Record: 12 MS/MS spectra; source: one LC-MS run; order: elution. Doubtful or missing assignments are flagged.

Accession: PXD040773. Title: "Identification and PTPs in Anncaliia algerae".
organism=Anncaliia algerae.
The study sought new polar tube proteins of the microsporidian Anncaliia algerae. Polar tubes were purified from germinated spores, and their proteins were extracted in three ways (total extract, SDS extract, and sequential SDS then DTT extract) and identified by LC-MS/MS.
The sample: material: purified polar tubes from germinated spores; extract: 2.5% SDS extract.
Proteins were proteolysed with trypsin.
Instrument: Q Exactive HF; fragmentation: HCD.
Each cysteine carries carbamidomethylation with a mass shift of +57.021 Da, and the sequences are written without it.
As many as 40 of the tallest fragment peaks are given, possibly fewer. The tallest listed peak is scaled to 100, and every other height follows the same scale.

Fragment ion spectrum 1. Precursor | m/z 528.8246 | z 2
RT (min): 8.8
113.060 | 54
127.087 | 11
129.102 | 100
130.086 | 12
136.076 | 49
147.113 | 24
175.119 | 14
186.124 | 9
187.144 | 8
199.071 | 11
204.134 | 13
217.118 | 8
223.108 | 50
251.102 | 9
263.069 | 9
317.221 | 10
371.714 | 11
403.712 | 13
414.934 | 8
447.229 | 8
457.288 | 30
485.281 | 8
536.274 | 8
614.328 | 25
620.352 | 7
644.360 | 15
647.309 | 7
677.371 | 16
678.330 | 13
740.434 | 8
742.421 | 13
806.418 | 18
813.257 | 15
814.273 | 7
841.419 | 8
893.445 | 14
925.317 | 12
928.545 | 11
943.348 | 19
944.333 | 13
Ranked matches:
1. KGVKPTEIGK (90%)
Calculated monoisotopic mass: 1055.6339 Da
Mass error: +0.7 ppm
Explained intensity: 29%
Backbone bonds with an ion: 6 of 9
Measured neutral mass: 1055.635 Da
Order taken from the database: V3-K4, P5-E7
Marked peaks: y1-H2O 129.102 | y1-NH3 130.086 | y1 147.113 | b2 186.124 | y2 204.134 | y3 317.221 | y6 644.360 | b7 740.434 | y9 928.545

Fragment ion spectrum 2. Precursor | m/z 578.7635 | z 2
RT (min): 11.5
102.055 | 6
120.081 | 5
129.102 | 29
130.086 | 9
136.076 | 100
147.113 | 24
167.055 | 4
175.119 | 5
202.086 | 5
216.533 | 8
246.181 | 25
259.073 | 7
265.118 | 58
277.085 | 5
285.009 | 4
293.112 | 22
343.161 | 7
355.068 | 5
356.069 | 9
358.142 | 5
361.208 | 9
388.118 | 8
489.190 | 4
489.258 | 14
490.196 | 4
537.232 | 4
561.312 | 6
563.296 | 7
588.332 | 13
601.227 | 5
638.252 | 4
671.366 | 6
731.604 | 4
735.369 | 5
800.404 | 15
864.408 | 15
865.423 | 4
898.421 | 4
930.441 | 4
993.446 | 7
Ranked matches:
1. YEEM[+15.9949]VQDVK (99%)
Calculated monoisotopic mass: 1155.5118 Da
Mass error: +0.6 ppm
Explained intensity: 76%
Backbone bonds with an ion: 8 of 8
Measured neutral mass: 1155.512 Da
Order taken from the database: none
Marked peaks: imm E 102.055 | y1-H2O 129.102 | y1-NH3 130.086 | imm Y 136.076 | y1 147.113 | y2 246.181 | int(EM[+15.9949]-H2O) 259.073 | a2 265.118 | int(EM[+15.9949]) 277.085 | b2 293.112 | int(VQD) 343.161 | y3 361.208 | y4 489.258 | int(M[+15.9949]VQD) 490.196 | y5 588.332 | y6-CH4SO 671.366 | y6 735.369 | y7 864.408 | y8 993.446

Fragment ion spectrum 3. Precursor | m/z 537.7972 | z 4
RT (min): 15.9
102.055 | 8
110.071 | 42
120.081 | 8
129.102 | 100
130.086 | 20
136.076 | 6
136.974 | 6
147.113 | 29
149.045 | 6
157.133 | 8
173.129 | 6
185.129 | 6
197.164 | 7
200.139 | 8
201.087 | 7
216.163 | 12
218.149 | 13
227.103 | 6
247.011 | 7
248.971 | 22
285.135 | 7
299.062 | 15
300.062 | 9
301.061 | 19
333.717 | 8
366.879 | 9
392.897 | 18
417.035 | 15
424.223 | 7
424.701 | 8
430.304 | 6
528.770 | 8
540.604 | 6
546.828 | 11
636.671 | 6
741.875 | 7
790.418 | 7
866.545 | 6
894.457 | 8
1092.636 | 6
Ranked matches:
1. KIAEENEKNPESIHVIVAK (90%)
Calculated monoisotopic mass: 2147.1586 Da
Mass error: +0.5 ppm
Explained intensity: 54%
Backbone bonds with an ion: 7 of 18
Measured neutral mass: 2147.160 Da
Order taken from the database: K1-N9, P10-E11, S12-I13, I16-V17
Marked peaks: imm E 102.055 | imm H 110.071 | y1-H2O 129.102 | y1-NH3 130.086 | y1 147.113 | y2-H2O 200.139 | y2 218.149 | y6(2+) 333.717 | y4 430.304 | b9(2+) 528.770 | b14(3+) 540.604 | y10(2+) 546.828 | b13(2+) 741.875 | y8 866.545 | y10 1092.636

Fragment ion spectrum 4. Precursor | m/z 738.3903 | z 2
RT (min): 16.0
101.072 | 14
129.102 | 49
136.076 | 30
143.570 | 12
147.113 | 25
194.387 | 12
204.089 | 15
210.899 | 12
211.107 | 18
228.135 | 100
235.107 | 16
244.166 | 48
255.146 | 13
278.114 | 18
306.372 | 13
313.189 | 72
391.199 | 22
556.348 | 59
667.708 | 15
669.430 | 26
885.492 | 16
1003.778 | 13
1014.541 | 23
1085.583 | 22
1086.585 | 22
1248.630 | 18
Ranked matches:
1. INYAETDLPSKPK (99%)
Calculated monoisotopic mass: 1474.7668 Da
Mass error: -0.5 ppm
Explained intensity: 83%
Backbone bonds with an ion: 8 of 12
Measured neutral mass: 1474.766 Da
Order taken from the database: I1-N2, T6-D7, P9-K11
Marked peaks: y1-H2O 129.102 | imm Y 136.076 | y1 147.113 | b2-NH3 211.107 | b2 228.135 | int(YA) 235.107 | y2 244.166 | int(NY) 278.114 | int(PSK) 313.189 | b3 391.199 | y5 556.348 | y6 669.430 | y8 885.492 | y9 1014.541 | y10 1085.583 | y10 iso1 1086.585 | y11 1248.630

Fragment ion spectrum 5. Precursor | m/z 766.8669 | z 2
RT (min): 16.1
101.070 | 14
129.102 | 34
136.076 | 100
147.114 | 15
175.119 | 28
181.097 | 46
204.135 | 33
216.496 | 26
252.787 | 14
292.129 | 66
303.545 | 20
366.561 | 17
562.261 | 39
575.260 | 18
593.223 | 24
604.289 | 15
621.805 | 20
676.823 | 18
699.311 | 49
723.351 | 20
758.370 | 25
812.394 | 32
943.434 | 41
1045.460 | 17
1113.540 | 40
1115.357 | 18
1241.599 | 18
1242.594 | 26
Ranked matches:
1. YQQGLMIHTGNDR (99%)
Calculated monoisotopic mass: 1531.7202 Da
Mass error: -0.6 ppm
Explained intensity: 57%
Backbone bonds with an ion: 7 of 12
Measured neutral mass: 1531.719 Da
Order taken from the database: Y1-Q2, G4-L5, T9-D12
Marked peaks: imm Q 101.070 | imm Y 136.076 | y1 175.119 | b2 292.129 | y5 562.261 | y12-NH3(2+) 676.823 | y6 699.311 | y7 812.394 | y8 943.434 | y10 1113.540 | y11 1241.599 | y11 iso1 1242.594

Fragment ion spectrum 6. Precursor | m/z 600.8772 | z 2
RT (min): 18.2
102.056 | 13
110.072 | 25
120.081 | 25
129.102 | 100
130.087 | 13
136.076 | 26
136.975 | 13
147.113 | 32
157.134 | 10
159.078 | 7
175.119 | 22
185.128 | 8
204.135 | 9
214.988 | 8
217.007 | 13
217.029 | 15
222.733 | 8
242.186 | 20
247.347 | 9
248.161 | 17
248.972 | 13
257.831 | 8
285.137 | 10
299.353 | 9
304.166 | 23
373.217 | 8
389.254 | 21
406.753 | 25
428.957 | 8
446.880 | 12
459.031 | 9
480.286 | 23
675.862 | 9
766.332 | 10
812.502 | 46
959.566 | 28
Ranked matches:
1. IKFPTIKPTR (90%)
Calculated monoisotopic mass: 1199.7390 Da
Mass error: +0.7 ppm
Explained intensity: 33%
Backbone bonds with an ion: 4 of 9
Measured neutral mass: 1199.740 Da
Order taken from the database: I1-K2, P4-K7, P8-T9
Marked peaks: imm F 120.081 | y1 175.119 | b2 242.186 | y3 373.217 | b3 389.254 | y7(2+) 406.753 | y8(2+) 480.286 | y7 812.502 | y8 959.566

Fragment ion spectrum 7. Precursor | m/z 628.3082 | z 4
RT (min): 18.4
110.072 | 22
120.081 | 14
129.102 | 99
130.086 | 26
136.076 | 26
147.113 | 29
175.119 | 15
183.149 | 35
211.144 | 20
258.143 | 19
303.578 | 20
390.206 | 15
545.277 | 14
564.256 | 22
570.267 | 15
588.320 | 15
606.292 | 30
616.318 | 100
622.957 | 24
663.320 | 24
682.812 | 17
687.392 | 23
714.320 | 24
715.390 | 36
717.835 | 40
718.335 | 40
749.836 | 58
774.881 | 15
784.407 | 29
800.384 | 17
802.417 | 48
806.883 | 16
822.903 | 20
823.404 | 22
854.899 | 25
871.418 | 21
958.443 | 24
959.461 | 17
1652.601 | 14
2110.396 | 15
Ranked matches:
1. RQPYAVSPLAGM[+15.9949]QHSAHSWGTGR (99%)
Calculated monoisotopic mass: 2509.2033 Da
Mass error: +0.2 ppm
Explained intensity: 69%
Backbone bonds with an ion: 12 of 22
Measured neutral mass: 2509.204 Da
Order taken from the database: R1-Y4, P8-L9, G11-H14, S18-W19, G20-G22
Marked peaks: imm H 110.072 | imm Y 136.076 | y1 175.119 | int(PL-CO) 183.149 | int(PL) 211.144 | int(AVS) 258.143 | y4 390.206 | b4 545.277 | y16(3+) 570.267 | a5 588.320 | b5 616.318 | y6 663.320 | a6 687.392 | y13(2+) 714.320 | b6 715.390 | y14-CH4SO(2+) 717.835 | y14-CH4SO(2+) iso1 718.335 | y14(2+) 749.836 | b7-H2O 784.407 | y7 800.384 | b7 802.417 | y16-CH4SO(2+) 822.903 | y16-CH4SO(2+) iso1 823.404 | y16(2+) 854.899 | y8 871.418 | y9 958.443 | b18-NH3(2+) 959.461

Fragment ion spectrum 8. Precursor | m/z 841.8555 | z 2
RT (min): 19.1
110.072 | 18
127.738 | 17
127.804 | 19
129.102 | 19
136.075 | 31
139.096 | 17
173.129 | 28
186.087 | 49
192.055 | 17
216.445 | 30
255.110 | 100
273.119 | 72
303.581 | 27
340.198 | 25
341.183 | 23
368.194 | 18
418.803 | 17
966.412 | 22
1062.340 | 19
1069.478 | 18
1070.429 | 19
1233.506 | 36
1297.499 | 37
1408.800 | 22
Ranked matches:
1. ANSIYSDNYEM[+15.9949]TMK (35%)
2. ANSIYSDNYEMTM[+15.9949]K (25%)
Too few site-determining ions to place the modification firmly.
Measured neutral mass: 1681.696 Da
Marked peaks under the best match: y1-H2O 129.102 | imm Y 136.075 | b2 186.087 | b3-H2O 255.110 | b3 273.119 | b4-H2O 368.194 | y10-CH4SO 1233.506 | y10 1297.499

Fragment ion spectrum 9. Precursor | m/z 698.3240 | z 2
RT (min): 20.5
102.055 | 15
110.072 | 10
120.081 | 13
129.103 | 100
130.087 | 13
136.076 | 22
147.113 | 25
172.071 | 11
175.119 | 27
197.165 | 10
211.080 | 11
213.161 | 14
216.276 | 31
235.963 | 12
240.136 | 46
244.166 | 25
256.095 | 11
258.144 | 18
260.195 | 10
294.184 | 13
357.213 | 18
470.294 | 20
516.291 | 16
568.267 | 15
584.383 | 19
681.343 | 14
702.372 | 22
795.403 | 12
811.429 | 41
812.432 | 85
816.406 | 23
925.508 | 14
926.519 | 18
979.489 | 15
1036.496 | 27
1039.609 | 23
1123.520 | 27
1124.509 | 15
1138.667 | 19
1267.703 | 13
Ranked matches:
1. NGTSGYNWNNLR (99%)
Calculated monoisotopic mass: 1394.6327 Da
Mass error: +0.5 ppm
Explained intensity: 23%
Backbone bonds with an ion: 8 of 11
Measured neutral mass: 1394.633 Da
Order taken from the database: N1-G2, N9-L11
Marked peaks: imm Y 136.076 | b2 172.071 | y1 175.119 | b3-NH3 256.095 | y4 516.291 | y5 702.372 | y6 816.406 | y7 979.489 | y8 1036.496 | y9 1123.520

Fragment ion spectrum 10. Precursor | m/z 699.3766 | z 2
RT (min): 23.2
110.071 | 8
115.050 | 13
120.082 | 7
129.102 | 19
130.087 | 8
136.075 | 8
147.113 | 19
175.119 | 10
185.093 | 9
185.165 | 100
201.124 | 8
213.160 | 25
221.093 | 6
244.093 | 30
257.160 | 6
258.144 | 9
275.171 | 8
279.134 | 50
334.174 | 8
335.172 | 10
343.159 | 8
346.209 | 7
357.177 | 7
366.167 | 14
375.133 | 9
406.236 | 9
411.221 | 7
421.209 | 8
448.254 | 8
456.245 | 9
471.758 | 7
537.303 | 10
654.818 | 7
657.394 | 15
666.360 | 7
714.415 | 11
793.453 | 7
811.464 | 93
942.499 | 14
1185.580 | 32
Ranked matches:
1. VIGGEMPGPTLAQK (99%)
Calculated monoisotopic mass: 1396.7384 Da
Mass error: +0.2 ppm
Explained intensity: 72%
Backbone bonds with an ion: 8 of 13
Measured neutral mass: 1396.739 Da
Order taken from the database: V1-I2, G3-E5, P9-L11
Marked peaks: int(GG) 115.050 | y1-H2O 129.102 | y1-NH3 130.087 | y1 147.113 | a2 185.165 | b2 213.160 | int(GGE) 244.093 | y2-H2O 257.160 | y2-NH3 258.144 | y2 275.171 | y3 346.209 | int(IGGE) 357.177 | int(GGEM) 375.133 | y8(2+) 406.236 | b5 456.245 | y9(2+) 471.758 | int(PGPTLA) 537.303 | y6 657.394 | y7 714.415 | y8-H2O 793.453 | y8 811.464 | y9 942.499 | y12 1185.580

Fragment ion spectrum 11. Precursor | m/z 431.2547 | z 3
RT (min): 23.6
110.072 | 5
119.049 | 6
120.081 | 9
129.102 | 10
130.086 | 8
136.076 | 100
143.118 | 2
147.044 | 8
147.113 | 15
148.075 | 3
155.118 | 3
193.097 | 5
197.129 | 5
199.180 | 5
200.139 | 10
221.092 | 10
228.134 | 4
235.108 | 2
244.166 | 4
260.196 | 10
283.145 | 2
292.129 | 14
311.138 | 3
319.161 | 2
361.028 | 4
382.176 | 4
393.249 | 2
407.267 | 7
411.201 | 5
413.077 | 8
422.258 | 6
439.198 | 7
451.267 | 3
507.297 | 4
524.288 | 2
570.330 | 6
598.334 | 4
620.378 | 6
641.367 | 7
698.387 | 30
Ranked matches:
1. NIPTSIQHIIR (45%)
2. SFRVSINIDLK (5%)
More than one sequence is compatible with the scan.
Measured neutral mass: 1290.742 Da
Marked peaks under the best match: imm H 110.072 | a2 200.139 | b2 228.134

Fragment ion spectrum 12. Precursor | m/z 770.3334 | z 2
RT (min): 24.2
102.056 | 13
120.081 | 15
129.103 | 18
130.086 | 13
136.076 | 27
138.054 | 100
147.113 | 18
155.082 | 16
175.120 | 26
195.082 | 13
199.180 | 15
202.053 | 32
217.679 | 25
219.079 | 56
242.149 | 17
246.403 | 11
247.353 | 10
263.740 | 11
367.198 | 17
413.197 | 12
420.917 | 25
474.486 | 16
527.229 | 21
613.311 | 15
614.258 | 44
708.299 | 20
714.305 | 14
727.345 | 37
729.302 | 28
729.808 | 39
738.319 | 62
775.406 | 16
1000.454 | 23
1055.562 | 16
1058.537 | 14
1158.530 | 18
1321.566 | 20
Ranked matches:
1. AM[+15.9949]YGTCLLSCGYK (99%)
Calculated monoisotopic mass: 1538.6568 Da
Mass error: -2.9 ppm
Explained intensity: 34%
Backbone bonds with an ion: 8 of 12
Measured neutral mass: 1538.652 Da
Order taken from the database: A1-M2, G4-T5, C6-L7, G11-Y12
Marked peaks: y1-H2O 129.103 | y1-NH3 130.086 | imm Y 136.076 | y1 147.113 | b2-CH4SO 155.082 | b2 219.079 | y3 367.198 | y4 527.229 | y5 614.258 | y6 727.345 | y8 1000.454 | y10 1158.530